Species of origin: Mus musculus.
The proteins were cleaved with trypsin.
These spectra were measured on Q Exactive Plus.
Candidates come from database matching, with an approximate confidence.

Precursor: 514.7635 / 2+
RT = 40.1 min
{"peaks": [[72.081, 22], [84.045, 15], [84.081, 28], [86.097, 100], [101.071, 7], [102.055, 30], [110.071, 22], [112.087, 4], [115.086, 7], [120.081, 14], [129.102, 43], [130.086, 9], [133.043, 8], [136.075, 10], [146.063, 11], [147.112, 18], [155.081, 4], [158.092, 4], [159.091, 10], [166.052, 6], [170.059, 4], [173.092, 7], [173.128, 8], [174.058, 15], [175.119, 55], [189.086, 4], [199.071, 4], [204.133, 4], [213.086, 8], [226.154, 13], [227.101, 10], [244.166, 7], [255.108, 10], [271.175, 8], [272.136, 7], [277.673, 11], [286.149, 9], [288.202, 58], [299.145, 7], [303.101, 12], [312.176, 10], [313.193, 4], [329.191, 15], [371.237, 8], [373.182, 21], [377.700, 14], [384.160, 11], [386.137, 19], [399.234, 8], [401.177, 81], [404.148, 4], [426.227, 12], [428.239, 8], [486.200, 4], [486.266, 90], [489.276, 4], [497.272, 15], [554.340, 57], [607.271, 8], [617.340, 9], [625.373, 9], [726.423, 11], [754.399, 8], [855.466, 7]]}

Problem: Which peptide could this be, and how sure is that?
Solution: (+42.01)-METAPKPGR
Match confidence: confident
Next best: none found

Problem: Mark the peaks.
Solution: y5 at 554.340, y1 at 175.119, immonium E at 102.055, immonium K-NH3 at 84.081, b3-H2O at 386.137, immonium E-H2O at 84.045, y3 at 329.191, b1 at 174.058, b2 at 303.101, y5^2 at 277.673, y7 at 726.423, a1 at 146.063, y6 at 625.373, y8^2 at 428.239, y8 at 855.466, y6^2 at 313.193, immonium R-NH3 at 112.087, y1-NH3 at 158.092, b3 at 404.148

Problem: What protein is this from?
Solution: WD repeat-containing protein 46 (Wdr46, Q9Z0H1), residues 1 to 9.